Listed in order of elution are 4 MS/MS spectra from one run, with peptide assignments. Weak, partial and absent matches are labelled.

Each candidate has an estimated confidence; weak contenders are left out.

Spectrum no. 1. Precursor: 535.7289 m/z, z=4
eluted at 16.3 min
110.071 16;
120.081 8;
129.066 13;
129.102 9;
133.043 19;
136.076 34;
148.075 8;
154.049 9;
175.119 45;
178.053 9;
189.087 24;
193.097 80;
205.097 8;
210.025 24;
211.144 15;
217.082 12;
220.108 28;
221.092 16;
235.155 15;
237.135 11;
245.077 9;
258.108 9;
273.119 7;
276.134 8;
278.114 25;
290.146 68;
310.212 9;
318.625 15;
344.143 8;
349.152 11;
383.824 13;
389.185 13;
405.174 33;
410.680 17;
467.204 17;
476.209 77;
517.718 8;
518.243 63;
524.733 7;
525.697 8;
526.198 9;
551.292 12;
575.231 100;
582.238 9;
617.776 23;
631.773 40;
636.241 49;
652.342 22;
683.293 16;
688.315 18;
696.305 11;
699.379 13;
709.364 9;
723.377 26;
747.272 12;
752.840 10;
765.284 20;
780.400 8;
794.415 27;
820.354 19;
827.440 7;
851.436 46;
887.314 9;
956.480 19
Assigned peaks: imm H 110.071, imm C(cam) 133.043, y1 175.119, a2 235.155, y2-NH3 273.119, y2 290.146, y5++ 318.625, b9+++ 383.824, y3 405.174, y4 476.209, b8++ 517.718, b9++ 575.231, b10++ 631.773, y5 636.241, b11++ 688.315, y6-H2O 747.272, b12++ 752.840, y6 765.284
Assignment: [+26.0157]-VHKEC[+57.0215]C[+57.0215]HGDLLEC[+57.0215]ADDR
Conf.: 0.25

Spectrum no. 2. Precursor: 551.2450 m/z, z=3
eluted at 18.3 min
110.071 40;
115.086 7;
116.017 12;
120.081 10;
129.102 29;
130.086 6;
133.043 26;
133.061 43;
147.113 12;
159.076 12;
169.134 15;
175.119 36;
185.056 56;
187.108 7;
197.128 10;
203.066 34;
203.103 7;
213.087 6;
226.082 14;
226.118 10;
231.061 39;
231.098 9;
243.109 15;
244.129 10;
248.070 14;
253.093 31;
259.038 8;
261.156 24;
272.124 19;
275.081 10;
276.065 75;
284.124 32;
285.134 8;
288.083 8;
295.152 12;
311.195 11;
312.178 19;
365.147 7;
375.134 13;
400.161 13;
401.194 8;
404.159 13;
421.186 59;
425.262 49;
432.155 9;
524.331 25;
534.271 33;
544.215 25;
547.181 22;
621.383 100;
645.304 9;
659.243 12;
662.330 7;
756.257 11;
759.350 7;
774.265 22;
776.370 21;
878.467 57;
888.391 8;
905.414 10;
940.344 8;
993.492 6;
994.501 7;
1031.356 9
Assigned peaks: y1-H2O 129.102, y1-NH3 130.086, imm C(cam) 133.043, y1 147.113, y2-NH3 244.129, a2 248.070, y2 261.156, VGD internal 272.124, b2 276.065, b3 375.134, y3-NH3 404.159, y3 421.186, b4 432.155, y4 534.271, b5 547.181, y5-NH3 645.304, y5 662.330, y6-NH3 759.350, y6 776.370, y7-NH3 888.391, y7 905.414
Assignment: DC[+57.0215]VGDVTENQIC[+57.0215]NK
Conf.: 0.90
Mods: carbamidomethylation on C2 and carbamidomethylation on C12
Calculated mass: 1650.6978 Da
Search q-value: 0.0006
From protein: Thrombospondin-1 (THBS1, P07996)

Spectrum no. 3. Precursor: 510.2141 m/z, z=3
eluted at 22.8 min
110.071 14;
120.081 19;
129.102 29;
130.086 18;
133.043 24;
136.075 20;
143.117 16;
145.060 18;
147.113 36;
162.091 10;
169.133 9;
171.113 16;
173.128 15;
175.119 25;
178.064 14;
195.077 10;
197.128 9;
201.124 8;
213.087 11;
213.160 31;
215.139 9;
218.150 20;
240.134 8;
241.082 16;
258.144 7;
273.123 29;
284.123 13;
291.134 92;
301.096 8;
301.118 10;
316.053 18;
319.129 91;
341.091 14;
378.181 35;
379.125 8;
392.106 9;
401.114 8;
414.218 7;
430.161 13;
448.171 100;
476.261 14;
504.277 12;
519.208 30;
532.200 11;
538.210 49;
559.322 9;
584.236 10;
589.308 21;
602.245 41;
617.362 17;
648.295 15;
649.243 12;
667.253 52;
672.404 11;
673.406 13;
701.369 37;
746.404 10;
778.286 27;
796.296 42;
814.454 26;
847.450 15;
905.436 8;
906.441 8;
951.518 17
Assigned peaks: y1-H2O 129.102, y1-NH3 130.086, imm C(cam) 133.043, imm Y 136.075, y1 147.113, TL-H2O internal 197.128, y2-NH3 201.124, TL internal 215.139, y2 218.150, a2 291.134, b2-H2O 301.118, b2 319.129, y3 378.181, C[+57.0215]C[+57.0215]A internal 392.106, b3-H2O 430.161, b3 448.171, b4 519.208, y4 538.210, b5-H2O 602.245, y5-H2O 649.243, y5 667.253, y6-H2O 778.286, y6 796.296
Assignment: [+26.0157]-EYEATLEEC[+57.0215]C[+57.0215]AK
Conf.: 0.90
Mods: an acetaldehyde adduct on the N-terminus, carbamidomethylation on C9 and carbamidomethylation on C10
Calculated mass: 1527.6221 Da
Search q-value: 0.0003
From protein: Albumin (ALB, P02769)

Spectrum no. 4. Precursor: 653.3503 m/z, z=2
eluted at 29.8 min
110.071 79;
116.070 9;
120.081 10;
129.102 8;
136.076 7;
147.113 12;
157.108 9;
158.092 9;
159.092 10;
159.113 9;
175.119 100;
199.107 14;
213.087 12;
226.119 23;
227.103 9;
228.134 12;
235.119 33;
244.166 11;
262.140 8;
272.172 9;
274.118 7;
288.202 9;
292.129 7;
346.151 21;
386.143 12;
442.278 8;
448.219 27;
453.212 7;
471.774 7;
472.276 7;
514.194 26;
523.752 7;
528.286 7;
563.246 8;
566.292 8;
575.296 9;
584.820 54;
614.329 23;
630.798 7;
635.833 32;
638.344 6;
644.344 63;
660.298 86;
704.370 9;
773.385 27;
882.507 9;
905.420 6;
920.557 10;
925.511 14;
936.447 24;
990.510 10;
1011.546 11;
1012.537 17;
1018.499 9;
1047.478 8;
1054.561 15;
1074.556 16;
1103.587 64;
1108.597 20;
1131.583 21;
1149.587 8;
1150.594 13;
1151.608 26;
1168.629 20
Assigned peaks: imm H 110.071, imm Y 136.076, y1-H2O 157.108, y1-NH3 158.092, y1 175.119, b2 235.119, y2 288.202, b3 386.143, b8++ 453.212, b10++ 566.292, y10++ 584.820, precursor-H2O++ 644.344, b8 905.420, y8 920.557, b9 1018.499, y9-NH3 1054.561, a10 1103.587, b10 1131.583, y10-NH3 1151.608, y10 1168.629
Assignment: HPEYAVSVLLR, carrying a sodium ion in place of a proton (+21.982 Da) at an undetermined site
Conf.: 0.90
From protein: Albumin (ALB, P02769)

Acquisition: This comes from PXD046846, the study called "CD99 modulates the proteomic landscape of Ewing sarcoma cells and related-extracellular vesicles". Sample origin: Homo sapiens. Digestion was done with trypsin. Acquisition was done on Q Exactive.